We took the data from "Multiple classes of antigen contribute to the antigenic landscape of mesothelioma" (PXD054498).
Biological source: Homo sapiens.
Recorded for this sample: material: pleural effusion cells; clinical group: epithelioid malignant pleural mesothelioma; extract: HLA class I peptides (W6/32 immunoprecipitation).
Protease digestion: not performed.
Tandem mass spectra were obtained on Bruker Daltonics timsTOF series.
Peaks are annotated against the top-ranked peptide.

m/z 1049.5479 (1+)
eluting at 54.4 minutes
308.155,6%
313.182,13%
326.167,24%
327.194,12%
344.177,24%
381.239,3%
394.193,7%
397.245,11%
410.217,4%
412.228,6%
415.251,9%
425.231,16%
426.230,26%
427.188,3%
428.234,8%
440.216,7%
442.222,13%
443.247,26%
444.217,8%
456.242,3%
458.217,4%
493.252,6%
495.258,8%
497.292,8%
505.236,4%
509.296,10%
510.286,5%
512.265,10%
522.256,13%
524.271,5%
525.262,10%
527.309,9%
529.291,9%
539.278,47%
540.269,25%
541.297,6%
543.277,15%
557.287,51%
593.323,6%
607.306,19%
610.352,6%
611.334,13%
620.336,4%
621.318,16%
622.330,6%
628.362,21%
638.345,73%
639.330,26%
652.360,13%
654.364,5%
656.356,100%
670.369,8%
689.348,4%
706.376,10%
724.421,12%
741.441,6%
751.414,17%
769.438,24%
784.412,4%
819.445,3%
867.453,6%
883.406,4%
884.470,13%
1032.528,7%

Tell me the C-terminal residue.
Phenylalanine, symbol F.

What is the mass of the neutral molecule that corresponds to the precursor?
The neutral mass is 1048.541 Da, from (m/z − 1.00728) × 1.

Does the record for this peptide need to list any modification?
No, nothing to report.

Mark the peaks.
394.193 y3
493.252 y4
607.306 y5
706.376 y6
819.445 y7
344.177 b3
443.247 b4
557.287 b5
656.356 b6
769.438 b7
884.470 b8
689.348 y6-NH3
425.231 b4-H2O
539.278 b5-H2O
540.269 b5-NH3
638.345 b6-H2O
639.330 b6-NH3
751.414 b7-H2O
867.453 b8-NH3
415.251 a4
529.291 a5
628.362 a6
741.441 a7
1032.528 parent-NH3
313.182 int(VNV)
327.194 int(IVN)
442.222 int(NVLD)

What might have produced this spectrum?
ETIVNVLDF
Posterior probability: 0.99
Alternative assignments: none